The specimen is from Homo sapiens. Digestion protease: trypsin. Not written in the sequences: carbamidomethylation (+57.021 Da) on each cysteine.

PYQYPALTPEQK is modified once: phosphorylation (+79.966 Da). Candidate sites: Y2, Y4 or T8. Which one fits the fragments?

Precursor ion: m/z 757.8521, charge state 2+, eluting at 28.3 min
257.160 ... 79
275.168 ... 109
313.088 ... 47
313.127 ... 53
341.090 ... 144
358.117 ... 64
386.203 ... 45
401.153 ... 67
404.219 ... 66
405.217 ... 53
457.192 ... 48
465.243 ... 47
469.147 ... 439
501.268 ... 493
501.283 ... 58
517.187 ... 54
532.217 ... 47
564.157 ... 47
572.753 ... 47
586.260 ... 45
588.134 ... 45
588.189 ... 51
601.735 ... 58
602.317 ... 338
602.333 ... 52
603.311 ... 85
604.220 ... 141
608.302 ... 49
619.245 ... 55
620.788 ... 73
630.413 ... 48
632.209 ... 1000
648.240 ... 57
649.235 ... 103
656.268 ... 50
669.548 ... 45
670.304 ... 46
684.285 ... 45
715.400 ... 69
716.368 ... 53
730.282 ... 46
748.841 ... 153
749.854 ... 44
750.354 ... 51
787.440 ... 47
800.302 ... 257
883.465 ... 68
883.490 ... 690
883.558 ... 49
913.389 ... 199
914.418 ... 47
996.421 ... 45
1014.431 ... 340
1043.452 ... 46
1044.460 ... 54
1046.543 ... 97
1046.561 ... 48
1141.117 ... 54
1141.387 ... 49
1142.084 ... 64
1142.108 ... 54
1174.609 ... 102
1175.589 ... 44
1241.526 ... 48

The signal assigned to b2 at 341.090, b3 at 469.147 and y10 at 1174.609 is compatible with Y2 and not with Y4. Checked against b3 at 469.147, b4 at 632.209 and y8 at 883.490: Y2 fits, no fit for T8. The modification sits at Y2, so the peptide is PY[+79.9663]QYPALTPEQK.

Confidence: 99%
Interpreted peaks: [(632.21, "b4"), (883.49, "y8"), (501.27, "y4"), (469.15, "b3"), (1014.43, "b8"), (602.32, "y5"), (800.30, "b6"), (913.39, "b7"), (748.84, "prec-18^2+"), (341.09, "b2"), (604.22, "a4"), (275.17, "y2"), (1174.61, "y10"), (1046.54, "y9"), (257.16, "y2-18"), (715.40, "y6"), (404.22, "y3"), (386.20, "y3-18"), (996.42, "b8-18")]